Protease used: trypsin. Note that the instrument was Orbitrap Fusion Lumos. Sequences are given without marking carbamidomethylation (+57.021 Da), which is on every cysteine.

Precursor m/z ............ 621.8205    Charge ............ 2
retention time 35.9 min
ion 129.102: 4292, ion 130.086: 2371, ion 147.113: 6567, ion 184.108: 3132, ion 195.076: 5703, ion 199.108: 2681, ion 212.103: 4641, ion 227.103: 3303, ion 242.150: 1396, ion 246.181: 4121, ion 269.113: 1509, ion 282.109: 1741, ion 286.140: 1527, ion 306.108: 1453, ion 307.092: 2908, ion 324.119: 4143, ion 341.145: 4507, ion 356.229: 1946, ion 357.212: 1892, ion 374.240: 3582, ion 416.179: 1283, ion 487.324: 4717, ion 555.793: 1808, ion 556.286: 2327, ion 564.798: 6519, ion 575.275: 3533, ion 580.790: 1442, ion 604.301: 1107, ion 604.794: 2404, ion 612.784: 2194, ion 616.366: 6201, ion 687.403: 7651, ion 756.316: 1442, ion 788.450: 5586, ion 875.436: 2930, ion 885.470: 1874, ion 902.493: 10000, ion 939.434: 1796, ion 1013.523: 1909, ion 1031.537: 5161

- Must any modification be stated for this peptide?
  No modifications to list.

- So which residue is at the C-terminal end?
  Lysine, written K.

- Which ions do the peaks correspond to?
  147.113 [y1 +K], 246.181 [y2 +V], 374.240 [y3 +Q], 487.324 [y4 +I], 616.366 [y5 +E], 687.403 [y6 +A], 788.450 [y7 +T], 902.493 [y8 +N], 1031.537 [y9 +E], 564.798 [y10^2 +P], 212.103 [b2 +NP], 341.145 [b3 +E], 756.316 [b7], 129.102 [y1-H2O], 130.086 [y1-NH3], 356.229 [y3-H2O], 357.212 [y3-NH3], 885.470 [y8-NH3], 1013.523 [y9-H2O], 555.793 [y10-H2O^2], 556.286 [y10-NH3^2], 195.076 [b2-NH3], 324.119 [b3-NH3], 184.108 [a2], 199.108 [internal PE-CO], 227.103 [internal PE], 242.150 [internal IQ], 416.179 [internal ENTA]

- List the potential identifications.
  NPENTAEIQVK
Probability correct: 0.99
Runners-up: none

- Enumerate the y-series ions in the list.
  y1, y2, y3, y4, y5, y6, y7, y8, y9 and y10.

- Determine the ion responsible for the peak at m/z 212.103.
  m/z: 212.103 | Ion: b2 | Description: the first 2 residues (NP), charge 1+

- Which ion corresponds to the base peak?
  Assignment for m/z 902.493: y8, i.e. the last 8 residues (NTAEIQVK), charge 1+.

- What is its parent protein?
  START domain-containing protein 10 (EHI_006670, C4M0E1), residues 52 to 62 (other genes whose proteins hold it: 1).